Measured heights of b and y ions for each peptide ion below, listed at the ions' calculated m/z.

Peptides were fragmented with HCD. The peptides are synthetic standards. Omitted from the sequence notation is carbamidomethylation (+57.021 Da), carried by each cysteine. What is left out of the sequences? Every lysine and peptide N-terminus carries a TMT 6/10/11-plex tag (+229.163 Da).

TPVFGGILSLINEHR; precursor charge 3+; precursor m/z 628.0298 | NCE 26
175.119|120 (y(1))
278.135|20 (y(4)++)
312.178|180 (y(2))
331.218|70 (b(1))
334.677|90 (y(5)++)
391.219|130 (y(6)++)
434.735|280 (y(7)++)
441.220|90 (y(3))
491.277|440 (y(8)++)
527.339|250 (b(3))
547.819|40 (y(9)++)
555.263|549 (y(4))
576.330|50 (y(10)++)
604.841|50 (y(11)++)
668.347|759 (y(5))
674.407|130 (b(4))
678.375|30 (y(12)++)
731.429|90 (b(5))
776.436|20 (y(14)++)
781.432|300 (y(6))
788.450|999 (b(6))
854.485|40 (b(14)++)
868.464|809 (y(7))
901.534|599 (b(7))
981.548|330 (y(8))
1014.619|80 (b(8))
1094.632|10 (y(9))
1101.651|50 (b(9))
1151.653|10 (y(10))
1208.675|20 (y(11))
1214.735|20 (b(10))

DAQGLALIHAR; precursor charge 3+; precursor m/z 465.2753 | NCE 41
175.119|320 (y(1))
192.111|130 (y(3)++)
246.156|160 (y(2))
248.653|30 (y(4)++)
345.197|230 (b(1))
383.215|380 (y(3))
416.234|330 (b(2))
496.299|310 (y(4))
544.293|370 (b(3))
601.314|999 (b(4))
609.383|200 (y(5))
680.420|280 (y(6))
714.398|280 (b(5))
785.435|160 (b(6))
793.504|20 (y(7))
850.526|30 (y(8))
898.520|30 (b(7))

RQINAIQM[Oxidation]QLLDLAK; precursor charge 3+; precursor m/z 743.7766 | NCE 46
257.669|60 (b(2)++)
314.211|20 (b(3)++)
338.216|20 (y(4)++)
371.232|569 (b(4)++)
376.276|999 (y(1))
386.271|170 (b(1))
406.751|649 (b(5)++)
447.313|719 (y(2))
463.293|460 (b(6)++)
514.330|60 (b(2))
527.322|839 (b(7)++)
560.397|559 (y(3))
600.840|70 (b(8)++)
627.414|50 (b(3))
664.869|30 (b(9)++)
675.424|450 (y(4))
741.457|230 (b(4))
788.508|230 (y(5))
812.494|330 (b(5))
901.592|70 (y(6))
925.578|210 (b(6))
1053.637|110 (b(7))

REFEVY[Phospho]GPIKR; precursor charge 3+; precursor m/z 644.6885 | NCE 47
175.119|999 (y(1))
193.639|110 (b(1)++)
258.161|130 (b(2)++)
266.692|120 (y(2)++)
323.234|30 (y(3)++)
331.695|50 (b(3)++)
371.760|80 (y(4)++)
386.271|320 (b(1))
396.216|519 (b(4)++)
400.271|80 (y(5)++)
445.750|110 (b(5)++)
532.377|50 (y(2))
567.265|70 (b(6)++)
571.320|40 (y(7)++)
595.776|30 (b(7)++)
662.382|60 (b(3))
742.514|30 (y(4))
791.425|240 (b(4))
799.535|70 (y(5))
879.473|30 (b(10)++)
890.493|40 (b(5))

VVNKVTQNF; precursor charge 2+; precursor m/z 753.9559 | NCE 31
166.086|30 (y(1))
280.129|70 (y(2))
329.239|599 (b(1))
408.188|30 (y(3))
428.307|300 (b(2))
450.308|260 (b(4)++)
499.842|519 (b(5)++)
509.235|20 (y(4))
542.350|160 (b(3))
550.366|470 (b(6)++)
614.395|849 (b(7)++)
671.416|999 (b(8)++)
899.608|180 (b(4))
965.562|130 (y(6))
998.676|200 (b(5))
1079.605|290 (y(7))
1099.724|100 (b(6))
1178.673|490 (y(8))
1227.782|50 (b(7))

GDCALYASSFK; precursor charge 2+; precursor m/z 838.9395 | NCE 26
287.192|100 (b(1))
376.276|659 (y(1))
402.219|999 (b(2))
523.344|330 (y(2))
562.249|220 (b(3))
610.376|320 (y(3))
633.286|539 (b(4))
697.408|639 (y(4))
746.370|769 (b(5))
768.445|739 (y(5))
909.434|709 (b(6))
931.509|759 (y(6))
980.471|509 (b(7))
1044.593|410 (y(7))
1067.503|280 (b(8))
1115.630|210 (y(8))
1154.535|120 (b(9))
1275.661|609 (y(9))
1301.603|200 (b(10))
1390.687|80 (y(10))

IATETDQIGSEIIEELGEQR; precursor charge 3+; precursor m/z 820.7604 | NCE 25
175.119|150 (y(1))
303.178|210 (y(2))
343.254|90 (b(1))
414.291|40 (b(2))
432.220|320 (y(3))
489.242|999 (y(4))
602.326|280 (y(5))
644.382|170 (b(4))
731.368|410 (y(6))
860.411|889 (y(7))
973.495|849 (y(8))
988.515|919 (b(7))
1086.579|340 (y(9))
1101.599|380 (b(8))
1158.620|170 (b(9))
1215.622|100 (y(10))
1245.652|70 (b(10))
1302.654|130 (y(11))
1359.675|370 (y(12))
1374.695|230 (b(11))
1487.779|150 (b(12))

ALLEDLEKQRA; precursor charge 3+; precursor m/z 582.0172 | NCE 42
246.156|100 (y(2))
301.207|689 (b(1))
366.240|300 (y(4)++)
374.215|90 (y(3))
414.291|679 (b(2))
430.761|30 (y(5)++)
487.303|999 (y(6)++)
527.375|410 (b(3))
544.817|100 (y(7)++)
609.338|40 (y(8)++)
656.418|180 (b(4))
665.880|70 (y(9)++)
685.918|80 (b(8)++)
722.422|140 (y(10)++)
731.473|40 (y(4))
749.948|70 (b(9)++)
771.445|649 (b(5))
860.515|30 (y(5))
884.529|60 (b(6))
973.599|50 (y(6))
1013.572|60 (b(7))
1088.626|40 (y(7))
1217.669|50 (y(8))
1330.753|30 (y(9))

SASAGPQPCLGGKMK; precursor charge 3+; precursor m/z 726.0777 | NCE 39
317.202|260 (b(1))
376.276|470 (y(1))
388.239|250 (b(2))
461.301|50 (y(4)++)
475.271|390 (b(3))
489.812|140 (y(5)++)
507.316|170 (y(2))
546.308|440 (b(4))
603.330|999 (b(5))
626.370|70 (y(7)++)
674.896|759 (y(8)++)
700.383|60 (b(6))
787.452|60 (y(10)++)
815.962|90 (y(11)++)
828.441|440 (b(7))
835.458|60 (b(13)++)
851.481|40 (y(12)++)
921.596|60 (y(4))
930.515|60 (y(14)++)
978.617|230 (y(5))
1091.701|80 (y(6))
1251.732|50 (y(7))
1348.785|160 (y(8))

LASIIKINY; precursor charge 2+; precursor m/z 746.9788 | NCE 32
296.124|20 (y(2))
343.254|539 (b(1))
414.291|370 (b(2))
501.323|290 (b(3))
542.878|809 (b(6)++)
599.420|769 (b(7)++)
614.407|370 (b(4))
656.442|999 (b(8)++)
727.492|350 (b(5))
766.466|410 (y(4))
879.550|440 (y(5))
992.634|190 (y(6))
1079.666|460 (y(7))
1084.749|60 (b(6))
1150.703|729 (y(8))

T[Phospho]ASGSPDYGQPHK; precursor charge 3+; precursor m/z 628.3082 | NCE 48
257.171|569 (y(2)++)
305.697|100 (y(3)++)
376.276|999 (y(1))
411.184|80 (b(1))
482.221|20 (b(2))
513.335|470 (y(2))
610.387|330 (y(3))
626.275|50 (b(4))
713.307|50 (b(5))
795.467|20 (y(5))
925.387|60 (b(7))

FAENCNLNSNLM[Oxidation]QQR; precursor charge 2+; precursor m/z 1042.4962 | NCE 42
175.119|549 (y(1))
303.178|140 (y(2))
377.239|999 (b(1))
431.236|240 (y(3))
448.276|609 (b(2))
577.318|519 (b(3))
691.361|350 (b(4))
851.392|190 (b(5))
965.435|330 (b(6))
1078.519|130 (b(7))
1192.562|70 (b(8))
1279.594|20 (b(9))
1393.631|40 (y(11))

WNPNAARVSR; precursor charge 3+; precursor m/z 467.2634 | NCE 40
175.119|440 (y(1))
259.164|10 (y(4)++)
262.151|110 (y(2))
294.682|30 (y(5)++)
330.201|50 (y(6)++)
361.219|210 (y(3))
416.250|250 (b(1))
435.749|330 (y(8)++)
492.770|210 (y(9)++)
520.285|40 (b(7)++)
530.292|999 (b(2))
588.358|20 (y(5))
613.336|60 (b(9)++)
627.345|30 (b(3))
659.395|30 (y(6))
741.388|90 (b(4))
773.438|30 (y(7))
812.425|40 (b(5))
870.490|110 (y(8))
883.462|30 (b(6))
984.533|50 (y(9))

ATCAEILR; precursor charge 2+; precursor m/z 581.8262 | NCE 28
175.119|999 (y(1))
288.203|70 (y(2))
301.207|290 (b(1))
401.287|569 (y(3))
402.255|30 (b(2))
530.330|30 (y(4))
562.286|80 (b(3))
601.367|60 (y(5))
633.323|120 (b(4))
761.397|80 (y(6))
762.365|769 (b(5))
862.445|220 (y(7))
875.449|450 (b(6))
988.534|360 (b(7))